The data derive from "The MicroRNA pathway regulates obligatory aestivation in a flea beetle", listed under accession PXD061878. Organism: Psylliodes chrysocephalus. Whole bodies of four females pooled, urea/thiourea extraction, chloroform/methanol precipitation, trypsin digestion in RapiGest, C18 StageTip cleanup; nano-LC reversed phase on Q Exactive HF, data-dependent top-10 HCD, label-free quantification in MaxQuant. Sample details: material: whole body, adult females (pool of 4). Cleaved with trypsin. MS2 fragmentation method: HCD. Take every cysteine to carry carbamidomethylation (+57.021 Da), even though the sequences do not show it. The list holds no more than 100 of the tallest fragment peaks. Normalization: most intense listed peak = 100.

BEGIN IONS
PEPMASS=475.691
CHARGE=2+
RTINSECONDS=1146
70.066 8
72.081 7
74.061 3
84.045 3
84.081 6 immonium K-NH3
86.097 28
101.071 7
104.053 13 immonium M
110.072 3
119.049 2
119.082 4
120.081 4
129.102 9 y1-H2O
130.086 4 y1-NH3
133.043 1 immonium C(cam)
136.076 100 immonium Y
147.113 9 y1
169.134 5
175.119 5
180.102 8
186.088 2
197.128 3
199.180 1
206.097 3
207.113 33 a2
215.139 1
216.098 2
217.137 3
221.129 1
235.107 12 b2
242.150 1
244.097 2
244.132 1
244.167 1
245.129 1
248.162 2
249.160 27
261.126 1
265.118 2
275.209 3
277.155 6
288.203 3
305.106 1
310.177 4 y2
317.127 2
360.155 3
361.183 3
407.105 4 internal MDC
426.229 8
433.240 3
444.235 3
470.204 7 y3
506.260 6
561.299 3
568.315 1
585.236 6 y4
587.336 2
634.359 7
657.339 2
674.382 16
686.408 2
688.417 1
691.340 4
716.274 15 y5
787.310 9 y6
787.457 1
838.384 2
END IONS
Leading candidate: YAMDCYK
How sure: confident
Chemical formula: C41H59N9O13S2
Share of listed intensity explained: 51%
Bond coverage: 6 of 6
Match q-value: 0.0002
Taxon: Psylliodes chrysocephalus
Precursor neutral mass: 949.367 Da
Order not shown by the fragments: none